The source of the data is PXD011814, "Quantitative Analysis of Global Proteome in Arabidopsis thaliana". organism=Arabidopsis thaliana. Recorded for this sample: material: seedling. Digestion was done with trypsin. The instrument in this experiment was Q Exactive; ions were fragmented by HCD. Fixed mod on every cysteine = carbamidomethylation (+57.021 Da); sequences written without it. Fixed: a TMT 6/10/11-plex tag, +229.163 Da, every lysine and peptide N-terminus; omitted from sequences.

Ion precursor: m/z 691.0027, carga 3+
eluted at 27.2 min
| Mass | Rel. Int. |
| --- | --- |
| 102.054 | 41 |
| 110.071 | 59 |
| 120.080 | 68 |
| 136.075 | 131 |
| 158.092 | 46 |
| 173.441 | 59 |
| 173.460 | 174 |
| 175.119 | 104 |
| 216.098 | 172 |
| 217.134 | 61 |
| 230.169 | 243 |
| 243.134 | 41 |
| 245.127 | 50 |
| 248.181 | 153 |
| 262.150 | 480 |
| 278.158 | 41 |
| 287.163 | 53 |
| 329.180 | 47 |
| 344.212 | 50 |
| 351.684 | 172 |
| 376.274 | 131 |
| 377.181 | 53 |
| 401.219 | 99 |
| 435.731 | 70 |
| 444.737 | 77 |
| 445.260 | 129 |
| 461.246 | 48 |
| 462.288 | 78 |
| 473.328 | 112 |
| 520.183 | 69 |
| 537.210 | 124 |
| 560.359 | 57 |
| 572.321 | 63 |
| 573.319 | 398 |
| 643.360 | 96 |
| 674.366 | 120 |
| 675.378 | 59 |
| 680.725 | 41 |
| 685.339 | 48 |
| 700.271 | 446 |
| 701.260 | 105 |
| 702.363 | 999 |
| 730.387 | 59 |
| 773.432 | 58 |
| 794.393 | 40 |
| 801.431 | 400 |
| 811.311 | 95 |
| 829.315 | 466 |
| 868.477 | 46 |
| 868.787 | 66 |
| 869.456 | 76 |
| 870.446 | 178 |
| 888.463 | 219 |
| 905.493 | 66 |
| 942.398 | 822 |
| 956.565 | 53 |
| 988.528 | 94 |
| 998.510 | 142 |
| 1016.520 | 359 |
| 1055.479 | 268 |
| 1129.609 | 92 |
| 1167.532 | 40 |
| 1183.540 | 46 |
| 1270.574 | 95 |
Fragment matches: imm(E) at 102.054; imm(Y) at 136.075; y1-NH3 at 158.092; y1 at 175.119; internal-SQ at 216.098; whole tag at 230.169; internal-LE at 243.134; y2-NH3 at 245.127; y2 at 262.150; internal-SQI at 329.180; b1 at 344.212; y3 at 377.181; b2 at 445.260; y4-NH3 at 520.183; y4 at 537.210; b3 at 573.319; a4 at 674.366; y5 at 700.271; b4 at 702.363; a5 at 773.432; b5 at 801.431; y6-H2O at 811.311; y6 at 829.315; b6-H2O at 870.446; b6 at 888.463; y7 at 942.398; a7 at 988.528; b7-H2O at 998.510; b7 at 1016.520; y8 at 1055.479; b8 at 1129.609; y9 at 1183.540; y10 at 1270.574
Candidates, best first: {"NTQEVSQILEYCDSR": "99%"}
Modifications: only the fixed ones
Elemental formula: C83[13C]4H140N23[15N]O32S
Theoretical neutral mass: 2069.9891 Da
Backbone bonds with an ion: 14 of 14
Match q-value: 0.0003
Observed mass: 2069.986 Da